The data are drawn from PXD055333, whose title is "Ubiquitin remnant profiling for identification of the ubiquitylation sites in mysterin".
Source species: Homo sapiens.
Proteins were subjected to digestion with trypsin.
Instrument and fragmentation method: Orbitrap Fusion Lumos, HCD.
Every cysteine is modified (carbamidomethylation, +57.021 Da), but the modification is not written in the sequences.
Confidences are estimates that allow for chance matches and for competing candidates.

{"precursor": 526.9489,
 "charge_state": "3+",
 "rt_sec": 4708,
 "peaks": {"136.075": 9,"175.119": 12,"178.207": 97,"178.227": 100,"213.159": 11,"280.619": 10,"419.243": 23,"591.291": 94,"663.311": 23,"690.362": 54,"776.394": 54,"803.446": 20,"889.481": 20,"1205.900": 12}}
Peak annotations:
y1 175.12
y3 419.24
y5 591.29
y6 690.36
y7 803.45
b5 663.31
b6 776.39
b7 889.48
int. LV 213.16
Interpretation: TK[GG]GDFILVGDLMR, probability 99%
Formula: C69H115N19O21S | Error: +0.8 ppm | Matched intensity: 57% | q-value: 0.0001 | Species: Homo sapiens